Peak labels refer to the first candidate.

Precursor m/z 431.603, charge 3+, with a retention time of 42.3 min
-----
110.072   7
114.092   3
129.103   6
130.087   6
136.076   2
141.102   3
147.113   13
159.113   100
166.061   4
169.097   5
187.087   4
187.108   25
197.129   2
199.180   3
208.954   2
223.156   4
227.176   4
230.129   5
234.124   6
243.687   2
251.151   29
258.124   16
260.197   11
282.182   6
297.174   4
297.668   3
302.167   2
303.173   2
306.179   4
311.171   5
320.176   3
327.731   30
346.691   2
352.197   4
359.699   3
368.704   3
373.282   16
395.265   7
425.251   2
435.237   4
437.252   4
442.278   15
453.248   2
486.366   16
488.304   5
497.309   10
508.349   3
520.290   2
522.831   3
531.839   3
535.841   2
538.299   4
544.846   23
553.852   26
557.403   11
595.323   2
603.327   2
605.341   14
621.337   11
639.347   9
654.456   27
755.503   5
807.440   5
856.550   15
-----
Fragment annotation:
147.113 y1
260.197 y2
373.282 y3
486.366 y4
243.687 y4^2
557.403 y5
654.456 y6
327.731 y6^2
755.503 y7
856.550 y8
497.309 y9^2
553.852 y10^2
187.108 b2
437.252 b4
538.299 b5
639.347 b6
320.176 b6^2
368.704 b7^2
807.440 b8
129.103 y1-H2O
130.087 y1-NH3
488.304 y9-H2O^2
544.846 y10-H2O^2
169.097 b2-H2O
282.182 b3-H2O
520.290 b5-H2O
621.337 b6-H2O
311.171 b6-H2O^2
359.699 b7-H2O^2
159.113 a2
199.180 int(IL-CO)
223.156 int(LH-CO)
227.176 int(IL)
251.151 int(LH)
352.197 int(LHT)
395.265 int(PAIL)
453.248 int(LHTT)
508.349 int(PAILL)
110.072 imm H
Putative peptide: SVLHTTPAILLK 99%
Elemental formula: C60H105N15O16; Monoisotopic mass: 1291.7864 Da; Intensity explained: 81%; Neutral mass: 1291.787 Da

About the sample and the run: The sample was sourced from Homo sapiens. The fragments were produced by HCD.